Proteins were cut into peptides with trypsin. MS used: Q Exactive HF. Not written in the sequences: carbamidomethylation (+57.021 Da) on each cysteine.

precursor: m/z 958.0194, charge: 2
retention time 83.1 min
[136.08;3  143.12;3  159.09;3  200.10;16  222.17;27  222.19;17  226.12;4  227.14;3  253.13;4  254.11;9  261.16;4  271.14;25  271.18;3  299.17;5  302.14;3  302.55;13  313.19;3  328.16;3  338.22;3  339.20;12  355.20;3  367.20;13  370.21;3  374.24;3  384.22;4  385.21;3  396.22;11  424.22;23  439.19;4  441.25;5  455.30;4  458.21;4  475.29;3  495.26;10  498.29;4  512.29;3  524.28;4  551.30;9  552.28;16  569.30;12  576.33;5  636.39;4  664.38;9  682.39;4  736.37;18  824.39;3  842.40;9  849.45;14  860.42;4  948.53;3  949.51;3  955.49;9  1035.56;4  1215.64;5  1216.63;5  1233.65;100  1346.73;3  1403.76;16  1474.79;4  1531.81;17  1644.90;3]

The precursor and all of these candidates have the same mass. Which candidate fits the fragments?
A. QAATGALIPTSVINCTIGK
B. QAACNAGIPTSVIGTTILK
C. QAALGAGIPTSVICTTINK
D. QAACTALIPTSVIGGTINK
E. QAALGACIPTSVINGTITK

Answer: C

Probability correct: 99%
Assignments:
m/z 1233.65: y11
m/z 271.14: b3
m/z 424.22: b5-NH3
m/z 736.37: y6
m/z 1531.81: y15
m/z 1403.76: y13
m/z 552.28: b7-NH3
m/z 200.10: b2
m/z 849.45: y7
m/z 367.20: b4-NH3
m/z 339.20: int. AGIP
m/z 569.30: b7
m/z 495.26: b6-NH3
m/z 254.11: b3-NH3
m/z 551.30: b7-H2O
m/z 664.38: b8-H2O
m/z 299.17: int. LGAG
m/z 1216.63: y11-NH3
m/z 576.33: y5
m/z 1215.64: y11-H2O
m/z 441.25: b5
m/z 498.29: int. PTSVI
m/z 261.16: y2
m/z 384.22: b4
m/z 682.39: b8
m/z 1035.56: y9
m/z 253.13: b3-H2O
m/z 1474.79: y14
m/z 475.29: y4
m/z 1644.90: y16
m/z 1346.73: y12
m/z 512.29: b6
m/z 313.19: int. AALG
m/z 949.51: precursor-NH3²⁺
m/z 948.53: y8
m/z 385.21: int. PTSV
m/z 374.24: y3